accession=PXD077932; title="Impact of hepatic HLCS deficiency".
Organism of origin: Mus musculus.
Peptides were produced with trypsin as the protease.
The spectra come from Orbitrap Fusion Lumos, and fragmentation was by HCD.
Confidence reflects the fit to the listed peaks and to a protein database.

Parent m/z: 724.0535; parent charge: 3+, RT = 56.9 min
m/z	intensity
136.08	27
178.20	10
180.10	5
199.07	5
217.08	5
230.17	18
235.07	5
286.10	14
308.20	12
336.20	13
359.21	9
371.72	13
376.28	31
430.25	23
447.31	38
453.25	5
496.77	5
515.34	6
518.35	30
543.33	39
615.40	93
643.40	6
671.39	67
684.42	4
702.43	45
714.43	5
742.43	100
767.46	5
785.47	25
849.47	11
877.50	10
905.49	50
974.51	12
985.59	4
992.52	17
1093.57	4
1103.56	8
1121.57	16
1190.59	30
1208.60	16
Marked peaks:
742.43,b5
615.40,y4
671.39,b4
905.49,b6
702.43,y5
543.33,b3
447.31,y2
376.28,y1
1190.59,b9-H2O
518.35,y3
136.08,imm. Y
785.47,y6-CH4SO
430.25,b2
230.17,intact tag
992.52,b7
1208.60,b9
1121.57,b8
974.51,b7-H2O
308.20,y4 2+
849.47,y6
877.50,a6
359.21,b1
1103.56,b8-H2O
515.34,a3
643.40,a4
714.43,a5
217.08,SE internal
199.07,SE-H2O internal
235.07,M[Oxidation]S internal
1093.57,a8
684.42,y5-H2O
985.59,y8-CH4SO
ID: [TMT6plex]-EAIQAYSESLM[Oxidation]SPAAK[TMT6plex] (confidence 99%)
Matched intensity: 92%
Backbone bonds with an ion: 15 of 15
Protein's organism: Mus musculus
Observed mass: 2169.139 Da
Order not fixed by the main ion series: none